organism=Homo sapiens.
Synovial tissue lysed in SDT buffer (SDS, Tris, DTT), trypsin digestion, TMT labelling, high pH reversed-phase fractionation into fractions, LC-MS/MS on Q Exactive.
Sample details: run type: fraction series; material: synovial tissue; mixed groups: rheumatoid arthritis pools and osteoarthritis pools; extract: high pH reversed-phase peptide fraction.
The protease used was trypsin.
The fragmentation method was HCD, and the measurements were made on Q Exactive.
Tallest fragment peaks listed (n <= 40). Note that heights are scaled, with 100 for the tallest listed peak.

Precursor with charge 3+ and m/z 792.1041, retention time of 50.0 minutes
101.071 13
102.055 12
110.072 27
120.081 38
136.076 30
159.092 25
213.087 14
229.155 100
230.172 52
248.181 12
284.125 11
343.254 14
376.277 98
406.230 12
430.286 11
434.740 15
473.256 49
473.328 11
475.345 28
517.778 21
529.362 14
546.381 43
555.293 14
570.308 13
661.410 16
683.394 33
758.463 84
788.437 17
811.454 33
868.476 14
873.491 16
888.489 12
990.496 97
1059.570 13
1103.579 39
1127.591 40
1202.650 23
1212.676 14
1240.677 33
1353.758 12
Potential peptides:
1. [+229.1629]-ISVGSDSDLVIWDPDAVK[+229.1629] [99%]
Modifications: a TMT 6/10/11-plex tag on the N-terminus and a TMT 6/10/11-plex tag on K18; Calculated monoisotopic mass: 2373.2833 Da; Bonds covered: 13 of 17; Organism: Homo sapiens
Annotation: 159.09 imm W, 213.09 DP internal, 230.17 tag ion, 284.13 PDA internal, 343.25 b1, 376.28 y1, 430.29 b2, 475.35 y2, 546.38 y3, 661.41 y4, 758.46 y5, 788.44 b6, 873.49 y6, 990.50 b8, 1059.57 y7, 1103.58 b9, 1202.65 b10